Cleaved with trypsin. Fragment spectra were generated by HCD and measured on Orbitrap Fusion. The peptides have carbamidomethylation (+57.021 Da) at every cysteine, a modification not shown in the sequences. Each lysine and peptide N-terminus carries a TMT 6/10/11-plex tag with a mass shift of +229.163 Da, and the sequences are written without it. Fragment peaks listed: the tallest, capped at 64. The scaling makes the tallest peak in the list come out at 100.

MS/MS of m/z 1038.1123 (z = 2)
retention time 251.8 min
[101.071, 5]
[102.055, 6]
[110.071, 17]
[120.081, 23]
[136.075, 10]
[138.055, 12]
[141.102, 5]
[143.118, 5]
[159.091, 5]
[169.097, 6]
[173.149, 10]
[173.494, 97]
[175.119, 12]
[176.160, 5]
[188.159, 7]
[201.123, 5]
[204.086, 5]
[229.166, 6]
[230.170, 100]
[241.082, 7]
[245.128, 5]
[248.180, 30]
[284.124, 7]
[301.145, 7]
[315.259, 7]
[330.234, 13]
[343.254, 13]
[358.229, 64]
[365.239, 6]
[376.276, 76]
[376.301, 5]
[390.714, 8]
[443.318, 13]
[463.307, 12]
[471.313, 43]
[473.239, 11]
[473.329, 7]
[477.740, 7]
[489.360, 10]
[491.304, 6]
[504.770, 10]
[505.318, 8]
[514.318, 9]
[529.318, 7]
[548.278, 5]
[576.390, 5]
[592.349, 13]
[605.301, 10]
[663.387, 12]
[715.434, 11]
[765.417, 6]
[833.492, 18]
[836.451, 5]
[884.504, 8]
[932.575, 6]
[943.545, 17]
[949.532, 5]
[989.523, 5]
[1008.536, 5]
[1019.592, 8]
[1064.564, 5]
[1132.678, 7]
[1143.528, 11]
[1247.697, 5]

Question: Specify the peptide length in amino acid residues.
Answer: Length: 15 residues.

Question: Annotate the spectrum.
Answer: 376.276 is y1; 491.304 is y2; 592.349 is y3; 663.387 is y4; 833.492 is y6; 1019.592 is y8; 1132.678 is y9; 1247.697 is y10; 358.229 is b1; 471.313 is b2; 715.434 is b4; 943.545 is b6; 330.234 is a1; 443.318 is a2; 473.239 is PFID internal; 101.071 is Q immonium; 120.081 is F immonium; 230.170 is intact tag

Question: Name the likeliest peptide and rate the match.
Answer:
1) QLPFIDISVAVATDK - 0.99

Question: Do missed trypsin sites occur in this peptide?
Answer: Zero.

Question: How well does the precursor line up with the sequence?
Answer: The calculated m/z equals 1038.1113; accordingly, the error equals +1.0 ppm.

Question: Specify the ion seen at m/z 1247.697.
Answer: Peak m/z 1247.697 -> y10: the last 10 residues (DISVAVATDK), charge 1+.

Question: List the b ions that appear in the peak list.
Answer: b1, b2, b4 and b6.